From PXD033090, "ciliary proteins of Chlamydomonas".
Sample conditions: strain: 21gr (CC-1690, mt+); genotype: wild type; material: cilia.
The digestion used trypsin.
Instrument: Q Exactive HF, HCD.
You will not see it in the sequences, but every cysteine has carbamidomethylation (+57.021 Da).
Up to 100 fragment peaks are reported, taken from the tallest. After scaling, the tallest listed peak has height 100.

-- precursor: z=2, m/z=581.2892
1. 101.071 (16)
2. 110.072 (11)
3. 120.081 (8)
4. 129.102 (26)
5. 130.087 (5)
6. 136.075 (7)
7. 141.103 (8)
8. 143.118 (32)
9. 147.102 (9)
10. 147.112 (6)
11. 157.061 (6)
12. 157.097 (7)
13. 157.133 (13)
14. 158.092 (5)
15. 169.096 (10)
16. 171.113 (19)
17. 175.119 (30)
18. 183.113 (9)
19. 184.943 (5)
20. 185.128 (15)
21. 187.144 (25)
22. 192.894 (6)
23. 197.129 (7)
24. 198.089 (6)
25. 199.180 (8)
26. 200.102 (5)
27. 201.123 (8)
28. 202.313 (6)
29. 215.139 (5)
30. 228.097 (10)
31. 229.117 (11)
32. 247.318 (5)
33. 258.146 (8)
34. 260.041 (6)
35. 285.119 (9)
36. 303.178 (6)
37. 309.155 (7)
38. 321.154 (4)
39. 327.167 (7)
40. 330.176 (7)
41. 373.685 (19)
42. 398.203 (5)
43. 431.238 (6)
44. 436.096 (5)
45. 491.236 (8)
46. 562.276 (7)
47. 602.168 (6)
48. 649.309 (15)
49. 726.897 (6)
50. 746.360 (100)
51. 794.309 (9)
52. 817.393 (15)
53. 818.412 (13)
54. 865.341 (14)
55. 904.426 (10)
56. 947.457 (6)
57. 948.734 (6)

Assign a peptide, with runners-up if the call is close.
  GLSSAPSAGMAGR, probability 99%

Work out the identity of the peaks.
141.10: int AP-CO, 143.12: a2, 158.09: y1-NH3, 169.10: int AP, 171.11: b2, 175.12: y1, 183.11: int LS-H2O, 201.12: int LS, 258.15: b3, 303.18: y3, 327.17: b4-H2O, 373.69: y8++, 398.20: b5-H2O, 491.24: y5, 562.28: y6, 649.31: y7, 746.36: y8, 817.39: y9, 904.43: y10